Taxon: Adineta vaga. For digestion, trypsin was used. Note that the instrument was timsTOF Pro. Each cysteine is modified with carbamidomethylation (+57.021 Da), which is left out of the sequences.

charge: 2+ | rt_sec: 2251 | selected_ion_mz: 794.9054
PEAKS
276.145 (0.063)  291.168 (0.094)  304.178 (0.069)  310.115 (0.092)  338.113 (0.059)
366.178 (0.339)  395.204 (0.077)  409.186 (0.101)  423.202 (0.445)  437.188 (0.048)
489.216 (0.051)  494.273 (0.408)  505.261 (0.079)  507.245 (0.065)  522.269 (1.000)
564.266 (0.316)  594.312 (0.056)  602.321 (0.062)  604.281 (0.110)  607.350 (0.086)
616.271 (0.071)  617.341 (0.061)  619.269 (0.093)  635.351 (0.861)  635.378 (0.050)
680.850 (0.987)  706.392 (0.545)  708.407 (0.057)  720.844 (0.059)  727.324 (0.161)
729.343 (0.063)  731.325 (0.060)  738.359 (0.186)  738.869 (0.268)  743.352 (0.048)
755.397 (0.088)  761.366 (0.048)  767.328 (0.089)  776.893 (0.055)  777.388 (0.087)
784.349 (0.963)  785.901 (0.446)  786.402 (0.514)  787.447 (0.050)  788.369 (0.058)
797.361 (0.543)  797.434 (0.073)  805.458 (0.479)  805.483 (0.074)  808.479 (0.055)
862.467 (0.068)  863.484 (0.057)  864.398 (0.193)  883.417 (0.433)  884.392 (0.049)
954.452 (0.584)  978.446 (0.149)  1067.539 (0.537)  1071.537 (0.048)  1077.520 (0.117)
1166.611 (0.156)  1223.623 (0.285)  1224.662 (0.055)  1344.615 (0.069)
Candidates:
  LDHGVLAVGYGTDSGK, 99%
Precursor mass error: +4.4 ppm
Bond coverage: 12 of 15
Neutral mass: 1587.796 Da
Order not fixed by the main ion series: T12-D13, S14-K16
Annotated peaks: y3 (291.168); DHG internal (310.115); b3 (366.178); a4 (395.204); DHGV internal (409.186); b4 (423.202); a5 (494.273); y5 (507.245); b5 (522.269); y6 (564.266); b6-H2O (617.341); b6 (635.351); y14 2+ (680.850); b7 (706.392); y7 (727.324); y15-H2O 2+ (729.343); y15 2+ (738.359); y8-NH3 (767.328); y8 (784.349); precursor-H2O 2+ (785.901); precursor-NH3 2+ (786.402); b8-H2O (787.447); b8 (805.458); b9 (862.467); y9 (883.417); y10 (954.452); y11 (1067.539); y12 (1166.611); y13 (1223.623)